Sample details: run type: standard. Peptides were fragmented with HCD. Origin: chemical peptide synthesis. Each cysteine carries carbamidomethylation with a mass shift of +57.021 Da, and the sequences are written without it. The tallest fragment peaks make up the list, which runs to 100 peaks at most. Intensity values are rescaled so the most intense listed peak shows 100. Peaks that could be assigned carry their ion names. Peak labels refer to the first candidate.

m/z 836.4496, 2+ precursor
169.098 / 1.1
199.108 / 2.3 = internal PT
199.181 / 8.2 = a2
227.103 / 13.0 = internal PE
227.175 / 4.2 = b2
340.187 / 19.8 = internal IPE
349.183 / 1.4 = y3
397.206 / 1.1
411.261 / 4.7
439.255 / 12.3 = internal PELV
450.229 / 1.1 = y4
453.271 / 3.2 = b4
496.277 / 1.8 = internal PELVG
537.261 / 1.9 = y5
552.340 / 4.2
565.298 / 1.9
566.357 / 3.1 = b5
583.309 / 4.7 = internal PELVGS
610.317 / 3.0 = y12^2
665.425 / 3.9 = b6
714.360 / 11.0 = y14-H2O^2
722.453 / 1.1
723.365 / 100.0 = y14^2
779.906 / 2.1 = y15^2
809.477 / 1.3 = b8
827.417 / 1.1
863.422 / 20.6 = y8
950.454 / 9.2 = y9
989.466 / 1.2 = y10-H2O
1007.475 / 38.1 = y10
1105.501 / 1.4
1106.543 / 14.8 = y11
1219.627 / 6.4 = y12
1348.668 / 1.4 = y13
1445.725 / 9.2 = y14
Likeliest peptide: IIPELVGSPTQSTSSR (99%)
Mods: none
Calculated mass: 1670.8839 Da
Cleavages seen: 11 of 15
Measured neutral mass: 1670.885 Da
Residues the ladder does not order: P9-Q11, S14-R16